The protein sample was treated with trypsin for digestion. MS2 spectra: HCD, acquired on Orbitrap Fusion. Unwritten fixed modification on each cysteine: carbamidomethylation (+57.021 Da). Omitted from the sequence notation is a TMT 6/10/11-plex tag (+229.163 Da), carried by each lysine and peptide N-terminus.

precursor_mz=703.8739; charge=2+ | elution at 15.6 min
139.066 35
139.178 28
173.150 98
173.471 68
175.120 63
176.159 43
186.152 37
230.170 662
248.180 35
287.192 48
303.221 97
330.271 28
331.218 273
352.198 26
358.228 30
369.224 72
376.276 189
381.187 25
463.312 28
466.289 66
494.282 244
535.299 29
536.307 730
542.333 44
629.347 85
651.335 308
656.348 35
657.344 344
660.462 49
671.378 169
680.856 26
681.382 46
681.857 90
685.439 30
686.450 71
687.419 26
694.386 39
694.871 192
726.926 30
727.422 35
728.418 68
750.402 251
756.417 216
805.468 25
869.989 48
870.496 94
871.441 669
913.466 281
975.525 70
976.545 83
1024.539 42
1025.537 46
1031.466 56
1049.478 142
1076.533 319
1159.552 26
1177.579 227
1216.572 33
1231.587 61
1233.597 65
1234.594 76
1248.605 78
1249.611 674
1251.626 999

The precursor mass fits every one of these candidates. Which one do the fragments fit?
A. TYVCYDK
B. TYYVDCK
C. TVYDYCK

B, i.e. TYYVDCK. Matched ions (b and y): 6 for A, 12 for B and 6 for C.

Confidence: very strong, 99%
Peak identities:
| m/z | ion |
|---|---|
| 536.307 | y2 |
| 871.441 | b5 |
| 230.170 | tag ion |
| 657.344 | b3 |
| 1076.533 | y6 |
| 651.335 | y3 |
| 913.466 | y5 |
| 331.218 | b1 |
| 750.402 | y4 |
| 494.282 | b2 |
| 756.417 | b4 |
| 694.871 | parent-H2O++ |
| 376.276 | y1 |
| 303.221 | a1 |
| 629.347 | a3 |
| 728.418 | a4 |
| 466.289 | a2 |
| 1031.466 | b6 |